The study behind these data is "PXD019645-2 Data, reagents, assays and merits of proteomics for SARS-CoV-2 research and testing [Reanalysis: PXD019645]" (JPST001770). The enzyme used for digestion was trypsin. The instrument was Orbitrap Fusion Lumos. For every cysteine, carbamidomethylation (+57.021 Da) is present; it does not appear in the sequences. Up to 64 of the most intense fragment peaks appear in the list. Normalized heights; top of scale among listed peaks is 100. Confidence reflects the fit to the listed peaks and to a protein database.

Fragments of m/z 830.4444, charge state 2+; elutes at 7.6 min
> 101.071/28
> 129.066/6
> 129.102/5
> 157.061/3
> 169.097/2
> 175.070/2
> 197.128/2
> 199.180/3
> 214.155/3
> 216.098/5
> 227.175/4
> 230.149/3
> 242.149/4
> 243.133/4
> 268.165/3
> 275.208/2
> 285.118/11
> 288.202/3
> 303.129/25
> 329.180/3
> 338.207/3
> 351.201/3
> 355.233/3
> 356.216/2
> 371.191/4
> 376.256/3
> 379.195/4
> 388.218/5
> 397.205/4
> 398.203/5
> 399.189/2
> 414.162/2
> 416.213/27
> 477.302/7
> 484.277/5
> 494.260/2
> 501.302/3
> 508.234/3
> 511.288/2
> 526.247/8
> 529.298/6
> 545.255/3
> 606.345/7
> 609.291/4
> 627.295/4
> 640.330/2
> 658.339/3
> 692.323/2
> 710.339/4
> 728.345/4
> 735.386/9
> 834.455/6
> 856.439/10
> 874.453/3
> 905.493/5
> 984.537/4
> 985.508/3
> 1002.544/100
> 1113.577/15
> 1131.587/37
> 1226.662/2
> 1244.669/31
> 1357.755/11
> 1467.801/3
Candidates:
- SSQLLEPAVEETTKK, almost certain
PTMs: none | Molecular formula: C71H122N18O27 | Monoisotopic mass: 1658.8727 Da | Backbone bonds with an ion: 12 of 14 | Measured neutral mass: 1658.874 Da
Peak labels:
> 101.071/28 (imm. Q)
> 129.066/6 (?)
> 129.102/5 (y1-H2O)
> 157.061/3 (b2-H2O)
> 169.097/2 (internal PA)
> 175.070/2 (b2)
> 197.128/2 (?)
> 199.180/3 (internal LL-CO)
> 214.155/3 (internal QL-CO)
> 216.098/5 (internal SQ)
> 227.175/4 (internal LL)
> 230.149/3 (internal TK)
> 242.149/4 (internal QL)
> 243.133/4 (internal LE)
> 268.165/3 (internal PAV)
> 275.208/2 (y2)
> 285.118/11 (b3-H2O)
> 288.202/3 (?)
> 303.129/25 (b3)
> 329.180/3 (internal SQL)
> 338.207/3 (internal LLE-H2O)
> 351.201/3 (?)
> 355.233/3 (internal QLL)
> 356.216/2 (internal LLE)
> 371.191/4 (?)
> 376.256/3 (y3)
> 379.195/4 (?)
> 388.218/5 (a4)
> 397.205/4 (internal EPAV)
> 398.203/5 (b4-H2O)
> 399.189/2 (b4-NH3)
> 414.162/2 (?)
> 416.213/27 (b4)
> 477.302/7 (y4)
> 484.277/5 (internal QLLE)
> 494.260/2 (?)
> 501.302/3 (a5)
> 508.234/3 (?)
> 511.288/2 (b5-H2O)
> 526.247/8 (internal PAVEE)
> 529.298/6 (b5)
> 545.255/3 (?)
> 606.345/7 (y5)
> 609.291/4 (?)
> 627.295/4 (internal PAVEET)
> 640.330/2 (b6-H2O)
> 658.339/3 (b6)
> 692.323/2 (?)
> 710.339/4 (?)
> 728.345/4 (?)
> 735.386/9 (y6)
> 834.455/6 (y7)
> 856.439/10 (?)
> 874.453/3 (?)
> 905.493/5 (y8)
> 984.537/4 (y9-H2O)
> 985.508/3 (?)
> 1002.544/100 (y9)
> 1113.577/15 (y10-H2O)
> 1131.587/37 (y10)
> 1226.662/2 (y11-H2O)
> 1244.669/31 (y11)
> 1357.755/11 (y12)
> 1467.801/3 (y13-H2O)